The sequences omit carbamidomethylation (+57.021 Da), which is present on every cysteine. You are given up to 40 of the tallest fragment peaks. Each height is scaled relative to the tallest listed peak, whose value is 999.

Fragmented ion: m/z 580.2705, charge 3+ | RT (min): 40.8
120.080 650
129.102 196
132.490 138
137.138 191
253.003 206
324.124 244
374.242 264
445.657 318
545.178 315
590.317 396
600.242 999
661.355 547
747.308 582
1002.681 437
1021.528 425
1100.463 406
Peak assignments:
mz,ion
120.080,imm(F)
129.102,y1-H2O
374.242,y4
590.317,y6
600.242,b5
661.355,y7
747.308,b6
Ranking:
1) HM(+15.99)TDVFETTASELGGK, 0.90
Mods: oxidation on M2; Elemental formula: C73H115N19O28S; Error: +1.0 ppm; Matched intensity: 58%; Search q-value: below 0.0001; Neutral mass: 1737.790 Da; Stretches of unproven order: H1-V5, E7-T9, S11-E12, L13-K16

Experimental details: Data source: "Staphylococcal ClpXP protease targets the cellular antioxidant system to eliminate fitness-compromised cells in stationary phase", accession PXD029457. Organism(s): Staphylococcus aureus. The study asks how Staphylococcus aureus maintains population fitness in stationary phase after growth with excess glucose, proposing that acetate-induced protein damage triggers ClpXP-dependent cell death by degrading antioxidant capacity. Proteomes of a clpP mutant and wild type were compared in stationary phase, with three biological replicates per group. Proteolytic enzyme: trypsin. Measurements were performed with Orbitrap Fusion Lumos as the instrument.